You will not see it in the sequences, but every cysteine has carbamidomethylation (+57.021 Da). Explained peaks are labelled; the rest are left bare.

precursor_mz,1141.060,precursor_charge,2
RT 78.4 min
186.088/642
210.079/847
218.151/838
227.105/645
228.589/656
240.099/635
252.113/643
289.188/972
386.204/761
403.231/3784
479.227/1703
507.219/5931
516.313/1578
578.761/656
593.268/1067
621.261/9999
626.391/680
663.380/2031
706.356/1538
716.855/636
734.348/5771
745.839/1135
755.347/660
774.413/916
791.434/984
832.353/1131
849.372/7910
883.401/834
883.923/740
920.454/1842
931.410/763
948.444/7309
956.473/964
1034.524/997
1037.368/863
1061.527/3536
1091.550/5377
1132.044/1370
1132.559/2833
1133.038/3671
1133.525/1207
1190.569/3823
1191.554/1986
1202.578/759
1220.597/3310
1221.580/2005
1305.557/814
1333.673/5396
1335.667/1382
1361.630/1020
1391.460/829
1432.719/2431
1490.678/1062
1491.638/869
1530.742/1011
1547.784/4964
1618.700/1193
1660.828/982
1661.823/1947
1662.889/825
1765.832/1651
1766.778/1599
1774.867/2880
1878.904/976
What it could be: none found

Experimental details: Sample source (organism): Mus musculus. Cleaved with trypsin. Instrument: Q Exactive HF, HCD.